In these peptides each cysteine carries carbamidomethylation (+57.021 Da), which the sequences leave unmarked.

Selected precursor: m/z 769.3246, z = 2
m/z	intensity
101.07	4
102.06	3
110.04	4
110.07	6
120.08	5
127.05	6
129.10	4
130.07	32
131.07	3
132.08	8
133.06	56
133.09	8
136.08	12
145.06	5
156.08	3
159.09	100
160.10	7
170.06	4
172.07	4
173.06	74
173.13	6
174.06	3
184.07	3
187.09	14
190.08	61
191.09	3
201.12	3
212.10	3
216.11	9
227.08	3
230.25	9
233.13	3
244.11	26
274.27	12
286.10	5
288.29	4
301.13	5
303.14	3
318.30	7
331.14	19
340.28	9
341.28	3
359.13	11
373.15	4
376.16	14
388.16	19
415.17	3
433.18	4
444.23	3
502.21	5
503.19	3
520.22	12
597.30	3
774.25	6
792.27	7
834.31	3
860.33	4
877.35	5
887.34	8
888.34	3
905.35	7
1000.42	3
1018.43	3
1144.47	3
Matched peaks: -
Assignment: unidentified
Precursor neutral mass: 1536.635 Da

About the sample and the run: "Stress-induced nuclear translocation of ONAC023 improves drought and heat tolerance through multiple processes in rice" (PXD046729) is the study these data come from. Species: Oryza sativa. Sample conditions: strain: Zhonghua 11 (japonica); material: seedlings; extract: anti-FLAG immunoprecipitation, in-gel trypsin digest. Spectra from LTQ Orbitrap Velos. MS2 resolution: low (0.5 m/z tolerance).